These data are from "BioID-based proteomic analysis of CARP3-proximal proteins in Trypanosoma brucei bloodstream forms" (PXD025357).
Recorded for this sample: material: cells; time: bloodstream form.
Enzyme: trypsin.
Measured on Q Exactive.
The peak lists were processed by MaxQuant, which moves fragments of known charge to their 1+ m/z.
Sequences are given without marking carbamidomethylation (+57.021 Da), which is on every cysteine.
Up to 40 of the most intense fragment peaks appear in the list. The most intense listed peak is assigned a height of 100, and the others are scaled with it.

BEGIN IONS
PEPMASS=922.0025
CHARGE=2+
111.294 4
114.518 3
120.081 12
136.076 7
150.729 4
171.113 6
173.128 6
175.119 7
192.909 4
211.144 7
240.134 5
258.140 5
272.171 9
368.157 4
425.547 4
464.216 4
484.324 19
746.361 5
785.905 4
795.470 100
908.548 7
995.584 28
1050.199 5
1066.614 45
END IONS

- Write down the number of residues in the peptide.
  Peptide length = 17 residues.

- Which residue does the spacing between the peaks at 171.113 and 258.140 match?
  Observed 87.027, residue mass 87.032, matched to serine (S).

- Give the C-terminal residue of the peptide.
  R (arginine).

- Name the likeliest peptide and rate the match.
  GISLENYASIPVDIVPR
Confidence in the match: 99%

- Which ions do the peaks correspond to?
    136.076 imm(Y)
  171.113 b2+
  175.119 y1+
  211.144 internal IP
  240.134 b3-H2O+
  258.140 b3+
  272.171 y2+
  484.324 y4+
  795.470 y7+
  908.548 y8+
  995.584 y9+
  1066.614 y10+

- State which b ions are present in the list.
  b2 and b3.

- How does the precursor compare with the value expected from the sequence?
  m/z (calc) = 922.0016; error = +0.9 ppm.